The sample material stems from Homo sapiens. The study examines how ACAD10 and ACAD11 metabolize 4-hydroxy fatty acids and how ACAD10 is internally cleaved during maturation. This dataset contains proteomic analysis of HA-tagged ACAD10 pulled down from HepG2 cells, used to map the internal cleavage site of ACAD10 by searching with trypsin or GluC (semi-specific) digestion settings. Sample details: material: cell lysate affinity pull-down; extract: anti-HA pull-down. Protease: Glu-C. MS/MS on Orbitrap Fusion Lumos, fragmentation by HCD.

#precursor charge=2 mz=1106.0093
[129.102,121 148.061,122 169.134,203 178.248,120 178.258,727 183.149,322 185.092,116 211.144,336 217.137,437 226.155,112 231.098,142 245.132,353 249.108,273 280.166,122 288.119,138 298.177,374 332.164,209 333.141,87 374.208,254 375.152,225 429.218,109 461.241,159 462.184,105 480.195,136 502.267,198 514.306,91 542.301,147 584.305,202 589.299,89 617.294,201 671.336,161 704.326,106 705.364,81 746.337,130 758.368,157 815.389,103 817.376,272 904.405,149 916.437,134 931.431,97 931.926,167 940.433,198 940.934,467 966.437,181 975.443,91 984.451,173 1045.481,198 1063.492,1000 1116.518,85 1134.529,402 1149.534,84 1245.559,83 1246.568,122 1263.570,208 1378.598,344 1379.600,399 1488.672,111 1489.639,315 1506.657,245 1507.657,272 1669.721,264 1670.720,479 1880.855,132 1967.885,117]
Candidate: IMSPLYQDEAPKGTEASSGTE
Match probability: 99%
Calculated mass: 2210.0049 Da | Cleavages seen: 13 of 20 | Observed mass: 2210.004 Da
Ions assigned:
[129.102,121 [unassigned] 148.061,122 [y1] 169.134,203 [unassigned] 178.248,120 [unassigned] 178.258,727 [unassigned] 183.149,322 [int PL-28] 185.092,116 [int SP] 211.144,336 [int PL] 217.137,437 [a2] 226.155,112 [int PK] 231.098,142 [y2-18] 245.132,353 [b2] 249.108,273 [y2] 280.166,122 [int SPL-18] 288.119,138 [y3-18] 298.177,374 [int SPL] 332.164,209 [b3] 333.141,87 [int SSGT] 374.208,254 [int PLY] 375.152,225 [y4-18] 429.218,109 [b4] 461.241,159 [int SPLY] 462.184,105 [y5-18] 480.195,136 [y5] 502.267,198 [int PLYQ] 514.306,91 [a5] 542.301,147 [b5] 584.305,202 [int PKGTEA] 589.299,89 [unassigned] 617.294,201 [int PLYQD] 671.336,161 [unassigned] 704.326,106 [unassigned] 705.364,81 [b6] 746.337,130 [int PLYQDE] 758.368,157 [unassigned] 815.389,103 [unassigned] 817.376,272 [unassigned] 904.405,149 [unassigned] 916.437,134 [unassigned] 931.431,97 [b8-17] 931.926,167 [y18-17^2+] 940.433,198 [y18^2+] 940.934,467 [unassigned] 966.437,181 [y10] 975.443,91 [y19-17^2+] 984.451,173 [unassigned] 1045.481,198 [y11-18] 1063.492,1000 [y11] 1116.518,85 [y12-18] 1134.529,402 [y12] 1149.534,84 [unassigned] 1245.559,83 [unassigned] 1246.568,122 [unassigned] 1263.570,208 [y13] 1378.598,344 [y14] 1379.600,399 [y14 isotope] 1488.672,111 [unassigned] 1489.639,315 [y15-17] 1506.657,245 [y15] 1507.657,272 [y15 isotope] 1669.721,264 [y16] 1670.720,479 [y16 isotope] 1880.855,132 [unassigned] 1967.885,117 [unassigned]]